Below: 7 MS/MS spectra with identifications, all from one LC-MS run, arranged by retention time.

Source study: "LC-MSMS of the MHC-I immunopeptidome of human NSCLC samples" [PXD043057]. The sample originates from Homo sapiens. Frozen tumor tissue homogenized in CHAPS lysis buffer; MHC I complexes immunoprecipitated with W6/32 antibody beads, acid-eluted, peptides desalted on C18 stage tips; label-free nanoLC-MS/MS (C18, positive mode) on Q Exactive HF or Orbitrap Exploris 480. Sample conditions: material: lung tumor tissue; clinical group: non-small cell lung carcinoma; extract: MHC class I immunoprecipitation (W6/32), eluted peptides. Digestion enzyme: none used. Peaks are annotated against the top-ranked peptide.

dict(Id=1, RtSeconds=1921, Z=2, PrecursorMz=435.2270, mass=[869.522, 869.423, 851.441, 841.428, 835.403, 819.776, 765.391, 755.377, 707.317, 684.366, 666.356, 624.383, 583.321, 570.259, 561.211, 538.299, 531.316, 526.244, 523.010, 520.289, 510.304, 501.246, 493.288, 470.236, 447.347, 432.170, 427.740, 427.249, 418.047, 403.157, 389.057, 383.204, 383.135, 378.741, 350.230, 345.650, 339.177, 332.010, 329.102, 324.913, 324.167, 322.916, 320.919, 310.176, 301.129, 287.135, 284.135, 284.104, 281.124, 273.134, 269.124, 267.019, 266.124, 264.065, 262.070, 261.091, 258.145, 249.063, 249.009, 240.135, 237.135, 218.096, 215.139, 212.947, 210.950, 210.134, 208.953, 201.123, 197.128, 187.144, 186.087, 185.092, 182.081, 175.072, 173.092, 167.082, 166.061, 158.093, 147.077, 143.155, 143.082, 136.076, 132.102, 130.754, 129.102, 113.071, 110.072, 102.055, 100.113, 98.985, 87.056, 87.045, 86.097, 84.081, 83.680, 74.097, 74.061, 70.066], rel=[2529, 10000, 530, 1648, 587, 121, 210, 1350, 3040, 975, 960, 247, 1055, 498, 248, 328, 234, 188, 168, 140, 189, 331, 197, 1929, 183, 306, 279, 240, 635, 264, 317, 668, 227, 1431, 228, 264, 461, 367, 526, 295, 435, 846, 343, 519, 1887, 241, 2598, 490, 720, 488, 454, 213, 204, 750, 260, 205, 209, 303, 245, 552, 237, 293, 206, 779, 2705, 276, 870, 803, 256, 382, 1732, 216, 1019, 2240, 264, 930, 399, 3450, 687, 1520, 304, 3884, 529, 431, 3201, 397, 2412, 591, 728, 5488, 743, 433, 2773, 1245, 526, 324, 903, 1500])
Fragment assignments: [(74.06, "immonium T"), (86.10, "immonium L/I"), (87.06, "a1"), (110.07, "immonium H"), (147.08, "y1"), (158.09, "a2"), (186.09, "b2"), (266.12, "y2-H2O"), (269.12, "b3-H2O"), (284.14, "y2"), (287.14, "b3"), (324.17, "int(SVH)"), (383.20, "y3"), (470.24, "y4"), (583.32, "y5"), (666.36, "y6-H2O"), (684.37, "y6")]
Rank 1: NATLSVHQ, probability 0.98

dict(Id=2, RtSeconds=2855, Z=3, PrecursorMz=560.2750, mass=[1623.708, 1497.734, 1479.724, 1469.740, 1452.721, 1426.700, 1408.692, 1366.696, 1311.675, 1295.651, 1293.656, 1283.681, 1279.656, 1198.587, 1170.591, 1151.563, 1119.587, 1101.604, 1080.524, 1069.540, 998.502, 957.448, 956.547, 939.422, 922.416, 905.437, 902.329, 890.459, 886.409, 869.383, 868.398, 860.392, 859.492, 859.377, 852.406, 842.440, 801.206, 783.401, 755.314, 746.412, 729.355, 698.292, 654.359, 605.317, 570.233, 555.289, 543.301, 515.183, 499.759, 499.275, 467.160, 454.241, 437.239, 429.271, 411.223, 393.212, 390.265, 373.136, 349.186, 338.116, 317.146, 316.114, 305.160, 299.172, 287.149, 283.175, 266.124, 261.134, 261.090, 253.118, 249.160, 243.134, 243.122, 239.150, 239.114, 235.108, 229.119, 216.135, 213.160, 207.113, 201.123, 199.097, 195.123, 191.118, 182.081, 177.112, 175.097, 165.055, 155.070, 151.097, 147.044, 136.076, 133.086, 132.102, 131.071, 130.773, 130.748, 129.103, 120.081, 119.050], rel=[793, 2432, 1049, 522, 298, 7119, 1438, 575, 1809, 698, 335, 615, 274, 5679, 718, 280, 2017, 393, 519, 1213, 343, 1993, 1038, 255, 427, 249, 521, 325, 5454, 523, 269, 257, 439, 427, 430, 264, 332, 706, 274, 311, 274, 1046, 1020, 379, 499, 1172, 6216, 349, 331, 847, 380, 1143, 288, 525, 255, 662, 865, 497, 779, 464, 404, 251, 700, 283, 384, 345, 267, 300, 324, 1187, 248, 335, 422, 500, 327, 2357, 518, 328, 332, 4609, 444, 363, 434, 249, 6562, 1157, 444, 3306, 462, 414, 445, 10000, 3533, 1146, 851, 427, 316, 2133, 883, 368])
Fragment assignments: [(136.08, "immonium Y"), (182.08, "y1"), (253.12, "y2"), (316.11, "int(DAE)"), (499.76, "b9 2+"), (998.50, "b9"), (1069.54, "b10"), (1170.59, "a11"), (1198.59, "b11"), (1283.68, "a12"), (1293.66, "b12-H2O"), (1311.68, "b12"), (1408.69, "b13-H2O"), (1426.70, "b13"), (1469.74, "a14"), (1479.72, "b14-H2O"), (1497.73, "b14")]
Rank 1: MSKTKGHLDAELDAY, probability 0.90
Another precursor seems to contribute: YACEVTHQGL (2+), giving y1 132.10, b2 235.11, b3 338.12, y4 454.24, b4 467.16, y5 555.29, y6 654.36, y7 783.40, y8 886.41, y9 957.45

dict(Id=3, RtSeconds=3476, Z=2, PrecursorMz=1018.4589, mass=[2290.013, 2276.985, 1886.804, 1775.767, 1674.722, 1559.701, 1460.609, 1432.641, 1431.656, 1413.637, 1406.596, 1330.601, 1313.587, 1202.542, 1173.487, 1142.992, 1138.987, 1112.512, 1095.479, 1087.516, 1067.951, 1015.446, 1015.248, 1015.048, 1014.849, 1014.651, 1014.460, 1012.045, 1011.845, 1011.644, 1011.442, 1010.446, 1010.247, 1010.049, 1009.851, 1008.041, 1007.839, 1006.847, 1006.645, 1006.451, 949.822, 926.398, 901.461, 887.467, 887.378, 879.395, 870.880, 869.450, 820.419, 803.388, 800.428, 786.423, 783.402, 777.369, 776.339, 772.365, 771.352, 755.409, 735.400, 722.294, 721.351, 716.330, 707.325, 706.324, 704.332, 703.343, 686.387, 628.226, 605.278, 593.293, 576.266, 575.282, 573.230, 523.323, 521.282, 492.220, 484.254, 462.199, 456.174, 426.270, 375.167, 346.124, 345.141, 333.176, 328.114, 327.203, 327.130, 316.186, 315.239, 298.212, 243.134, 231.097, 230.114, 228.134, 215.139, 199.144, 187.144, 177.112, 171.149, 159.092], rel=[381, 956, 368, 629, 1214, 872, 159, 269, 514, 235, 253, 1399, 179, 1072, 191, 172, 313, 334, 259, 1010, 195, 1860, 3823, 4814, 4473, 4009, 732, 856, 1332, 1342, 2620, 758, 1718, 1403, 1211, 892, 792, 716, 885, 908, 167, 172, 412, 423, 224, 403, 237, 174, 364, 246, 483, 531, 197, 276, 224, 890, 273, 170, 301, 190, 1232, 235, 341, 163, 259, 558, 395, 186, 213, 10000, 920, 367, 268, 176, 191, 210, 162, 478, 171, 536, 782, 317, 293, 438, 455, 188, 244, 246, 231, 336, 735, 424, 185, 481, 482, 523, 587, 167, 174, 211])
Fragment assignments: [(159.09, "immonium W"), (187.14, "a2"), (215.14, "b2"), (243.13, "y2-H2O"), (316.19, "b3"), (484.25, "b4-H2O"), (605.28, "y5"), (706.32, "y6"), (707.33, "b12-H2O 2+"), (716.33, "b12 2+"), (771.35, "b13-H2O 2+"), (786.42, "b6"), (879.40, "b15-H2O 2+"), (901.46, "b7"), (1087.52, "b9"), (1202.54, "b10"), (1313.59, "b11-NH3"), (1330.60, "b11"), (1406.60, "y12"), (1413.64, "b12-H2O"), (1431.66, "b12"), (1559.70, "b13"), (1674.72, "b14"), (1775.77, "b15"), (1886.80, "b16-H2O")]
Rank 1: TLTWQRDGEDQTQDTEL, probability 0.90

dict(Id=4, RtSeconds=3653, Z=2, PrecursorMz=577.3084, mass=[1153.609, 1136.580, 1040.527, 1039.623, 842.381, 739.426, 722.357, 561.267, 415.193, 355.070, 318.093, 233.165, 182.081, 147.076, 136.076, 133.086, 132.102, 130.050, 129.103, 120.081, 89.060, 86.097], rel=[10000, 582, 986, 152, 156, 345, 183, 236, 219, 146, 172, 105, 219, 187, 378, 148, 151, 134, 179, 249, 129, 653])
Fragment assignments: [(86.10, "immonium L/I"), (132.10, "y1"), (415.19, "b3"), (722.36, "b6-NH3"), (739.43, "y6"), (1153.61, "precursor")]
Rank 1: REEPRAPWI, probability 0.90

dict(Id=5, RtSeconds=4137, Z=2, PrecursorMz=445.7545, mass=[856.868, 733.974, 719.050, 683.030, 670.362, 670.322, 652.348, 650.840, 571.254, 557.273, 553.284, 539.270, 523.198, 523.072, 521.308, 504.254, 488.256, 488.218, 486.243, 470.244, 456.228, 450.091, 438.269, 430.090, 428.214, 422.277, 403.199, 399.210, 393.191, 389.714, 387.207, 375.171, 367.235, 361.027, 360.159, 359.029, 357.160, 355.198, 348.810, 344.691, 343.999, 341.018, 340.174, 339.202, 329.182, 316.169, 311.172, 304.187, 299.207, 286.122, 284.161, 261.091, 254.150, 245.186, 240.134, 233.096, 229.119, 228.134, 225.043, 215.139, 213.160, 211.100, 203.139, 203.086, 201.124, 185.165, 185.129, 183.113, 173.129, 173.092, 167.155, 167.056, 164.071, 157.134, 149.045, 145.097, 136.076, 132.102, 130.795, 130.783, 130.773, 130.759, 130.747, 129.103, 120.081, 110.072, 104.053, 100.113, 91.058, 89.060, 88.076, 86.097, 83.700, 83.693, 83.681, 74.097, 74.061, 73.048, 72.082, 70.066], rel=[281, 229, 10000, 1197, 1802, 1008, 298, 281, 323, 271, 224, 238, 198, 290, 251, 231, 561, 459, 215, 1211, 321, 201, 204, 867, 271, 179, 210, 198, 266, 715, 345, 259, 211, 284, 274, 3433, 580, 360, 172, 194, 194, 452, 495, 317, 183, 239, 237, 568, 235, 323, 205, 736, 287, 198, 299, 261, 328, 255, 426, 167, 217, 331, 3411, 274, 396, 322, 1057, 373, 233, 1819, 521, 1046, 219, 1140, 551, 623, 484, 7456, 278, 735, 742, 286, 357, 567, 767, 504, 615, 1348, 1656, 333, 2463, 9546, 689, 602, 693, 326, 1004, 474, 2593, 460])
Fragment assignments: [(72.08, "immonium V"), (74.06, "immonium T"), (86.10, "immonium L/I"), (104.05, "immonium M"), (132.10, "y1"), (157.13, "a2"), (185.13, "b2"), (203.14, "y2"), (304.19, "y3"), (316.17, "b3"), (375.17, "int(AMAT)"), (387.21, "b4"), (403.20, "int(MATV)"), (470.24, "b5-H2O"), (488.26, "b5"), (670.36, "b7-H2O")]
Rank 1: IAMATVTAL, probability 0.95

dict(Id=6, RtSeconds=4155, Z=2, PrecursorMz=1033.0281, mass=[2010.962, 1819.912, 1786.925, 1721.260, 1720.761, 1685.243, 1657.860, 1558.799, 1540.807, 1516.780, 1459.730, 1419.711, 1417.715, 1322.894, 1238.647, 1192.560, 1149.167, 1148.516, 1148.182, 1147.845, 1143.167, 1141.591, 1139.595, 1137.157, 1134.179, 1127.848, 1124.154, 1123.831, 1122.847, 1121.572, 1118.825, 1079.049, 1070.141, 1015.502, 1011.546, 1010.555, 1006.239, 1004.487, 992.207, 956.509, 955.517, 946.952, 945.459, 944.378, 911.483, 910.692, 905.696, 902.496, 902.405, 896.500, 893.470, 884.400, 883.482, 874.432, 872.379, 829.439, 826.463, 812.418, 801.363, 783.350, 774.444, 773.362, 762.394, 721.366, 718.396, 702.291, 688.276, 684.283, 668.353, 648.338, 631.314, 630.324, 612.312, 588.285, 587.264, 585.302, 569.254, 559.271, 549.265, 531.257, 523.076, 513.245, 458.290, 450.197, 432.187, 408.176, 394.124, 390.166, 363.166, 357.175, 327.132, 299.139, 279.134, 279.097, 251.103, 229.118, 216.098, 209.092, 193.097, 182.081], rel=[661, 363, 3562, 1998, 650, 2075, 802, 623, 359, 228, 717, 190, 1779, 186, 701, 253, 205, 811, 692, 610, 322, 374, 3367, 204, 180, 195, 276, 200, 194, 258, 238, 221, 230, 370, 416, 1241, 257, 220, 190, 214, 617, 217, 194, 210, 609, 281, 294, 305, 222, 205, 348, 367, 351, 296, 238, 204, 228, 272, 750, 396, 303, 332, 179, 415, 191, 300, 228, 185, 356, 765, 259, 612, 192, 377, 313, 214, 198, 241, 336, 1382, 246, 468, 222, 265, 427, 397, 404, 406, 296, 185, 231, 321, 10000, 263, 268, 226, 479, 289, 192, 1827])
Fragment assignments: [(182.08, "y1"), (216.10, "b2"), (229.12, "int(VE)"), (279.13, "y2"), (363.17, "b3"), (390.17, "y3-H2O"), (408.18, "y3"), (432.19, "b4-H2O"), (450.20, "b4"), (531.26, "b5-H2O"), (549.27, "b5"), (630.32, "b6-H2O"), (631.31, "b6-NH3"), (648.34, "b6"), (721.37, "b14-H2O 2+"), (829.44, "b16 2+"), (1139.60, "b11-NH3"), (1417.72, "y13"), (1459.73, "b14"), (1516.78, "y14"), (1540.81, "b15-H2O"), (1558.80, "b15"), (1657.86, "b16"), (1786.93, "b17")]
Rank 1: NTFSVVPSPKVSDTVVEPY, probability 0.99

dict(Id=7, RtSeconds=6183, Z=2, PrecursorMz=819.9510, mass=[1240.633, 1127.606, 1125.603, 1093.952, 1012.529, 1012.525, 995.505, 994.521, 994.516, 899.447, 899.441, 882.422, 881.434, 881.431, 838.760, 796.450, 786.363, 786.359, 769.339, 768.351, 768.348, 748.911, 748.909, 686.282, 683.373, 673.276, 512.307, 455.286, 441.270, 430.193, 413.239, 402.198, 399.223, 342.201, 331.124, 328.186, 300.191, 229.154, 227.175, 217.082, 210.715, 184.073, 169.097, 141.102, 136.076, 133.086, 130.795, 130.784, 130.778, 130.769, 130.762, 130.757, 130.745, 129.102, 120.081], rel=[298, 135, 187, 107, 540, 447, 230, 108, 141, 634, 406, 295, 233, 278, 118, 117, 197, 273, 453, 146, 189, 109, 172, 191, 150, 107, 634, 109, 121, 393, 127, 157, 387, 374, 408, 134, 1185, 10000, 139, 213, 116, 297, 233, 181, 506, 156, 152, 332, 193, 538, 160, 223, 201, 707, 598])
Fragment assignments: [(141.10, "int(AP-CO)"), (169.10, "int(AP)"), (217.08, "b2"), (227.18, "int(LL)"), (229.15, "y2"), (300.19, "y3"), (328.19, "int(LDV)"), (331.12, "b3"), (342.20, "int(DLL)"), (399.22, "int(LDVA)"), (402.20, "a4"), (430.19, "b4"), (441.27, "int(LLDV)"), (455.29, "int(DLLL)"), (673.28, "b6"), (768.35, "b7-H2O"), (769.34, "b7-NH3"), (786.36, "b7"), (881.43, "b8-H2O"), (882.42, "b8-NH3"), (899.45, "b8"), (994.52, "b9-H2O"), (995.51, "b9-NH3"), (1012.53, "b9"), (1125.60, "b10"), (1240.63, "b11")]
Rank 1: SENVQDLLLLDVAPL, probability 0.99